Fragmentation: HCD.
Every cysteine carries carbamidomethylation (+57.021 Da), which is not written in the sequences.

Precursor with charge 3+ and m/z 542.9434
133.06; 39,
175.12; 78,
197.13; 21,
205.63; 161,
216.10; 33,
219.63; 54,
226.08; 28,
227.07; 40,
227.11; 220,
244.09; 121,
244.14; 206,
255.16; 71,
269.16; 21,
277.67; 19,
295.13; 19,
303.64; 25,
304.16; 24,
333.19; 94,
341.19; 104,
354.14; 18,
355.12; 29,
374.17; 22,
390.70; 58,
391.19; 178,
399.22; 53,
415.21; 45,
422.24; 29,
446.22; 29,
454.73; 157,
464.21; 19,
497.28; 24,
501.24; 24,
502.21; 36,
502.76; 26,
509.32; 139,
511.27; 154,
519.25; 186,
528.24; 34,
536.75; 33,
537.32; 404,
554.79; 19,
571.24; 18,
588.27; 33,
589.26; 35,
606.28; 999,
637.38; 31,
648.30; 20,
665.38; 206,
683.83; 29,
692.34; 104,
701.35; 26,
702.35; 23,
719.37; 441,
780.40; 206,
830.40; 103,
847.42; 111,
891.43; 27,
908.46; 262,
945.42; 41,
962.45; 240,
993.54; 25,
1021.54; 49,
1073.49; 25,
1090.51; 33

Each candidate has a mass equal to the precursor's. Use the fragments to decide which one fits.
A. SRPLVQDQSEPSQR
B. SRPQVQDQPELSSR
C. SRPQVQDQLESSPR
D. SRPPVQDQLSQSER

D, that is, SRPPVQDQLSQSER. A count of matched b and y ions gives 4 for A, 4 for B, 4 for C and 24 for D.

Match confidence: firm
Peaks accounted for:
y1 175.12
y2 304.16
y3 391.19
y4 519.25
y5 606.28
y5^2 303.64
y6 719.37
y7 847.42
y8 962.45
y9 1090.51
y12^2 692.34
b2 244.14
b3 341.19
b4^2 219.63
b5^2 269.16
b6 665.38
b6^2 333.19
b7 780.40
b7^2 390.70
b8 908.46
b8^2 454.73
b9 1021.54
b9^2 511.27
b10^2 554.79
y3-NH3 374.17
y4-H2O 501.24
y5-H2O 588.27
y5-NH3 589.26
y5-NH3^2 295.13
y6-H2O 701.35
y7-NH3 830.40
y7-H2O^2 415.21
y8-NH3 945.42
y9-NH3 1073.49
y9-H2O^2 536.75
y12-NH3^2 683.83
b2-NH3 227.11
b8-NH3 891.43
b8-NH3^2 446.22
b9-NH3^2 502.76
a6 637.38
a9 993.54
int PV 197.13
int SQ 216.10
int QD 244.09
int PPVQ 422.24